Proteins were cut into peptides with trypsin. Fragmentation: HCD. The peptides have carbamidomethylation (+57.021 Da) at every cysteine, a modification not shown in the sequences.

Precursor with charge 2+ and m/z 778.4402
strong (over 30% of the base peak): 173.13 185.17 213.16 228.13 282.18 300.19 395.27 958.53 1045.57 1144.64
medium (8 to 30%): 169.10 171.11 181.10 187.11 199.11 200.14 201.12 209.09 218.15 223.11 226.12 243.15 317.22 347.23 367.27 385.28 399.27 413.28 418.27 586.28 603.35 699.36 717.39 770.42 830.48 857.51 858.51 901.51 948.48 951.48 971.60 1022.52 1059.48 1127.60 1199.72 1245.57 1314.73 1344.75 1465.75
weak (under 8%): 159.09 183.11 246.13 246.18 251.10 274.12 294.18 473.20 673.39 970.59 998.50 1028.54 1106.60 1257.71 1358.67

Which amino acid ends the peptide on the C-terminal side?
Lysine [K].

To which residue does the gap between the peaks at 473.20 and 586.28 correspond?
With a residue mass of 113.08, leucine or isoleucine (L/I) matches the gap of 113.08.

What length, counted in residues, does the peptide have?
It contains 14 residues.

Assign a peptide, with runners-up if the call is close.
NKDDLIAIENIVAK, 0.99

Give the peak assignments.
218.15 = y2+; 317.22 = y3+; 673.39 = y6+; 857.51 = y8+; 970.59 = y9+; 243.15 = b2+; 473.20 = b4+; 586.28 = b5+; 699.36 = b6+; 200.14 = y2-H2O+; 201.12 = y2-NH3+; 300.19 = y3-NH3+; 413.28 = y4-NH3+; 226.12 = b2-NH3+

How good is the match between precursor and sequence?
Computed m/z 778.4381, giving +2.6 ppm error.

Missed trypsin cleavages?
No cut occurred after K2, so the count is 1.

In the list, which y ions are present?
y2, y3, y6, y8 and y9.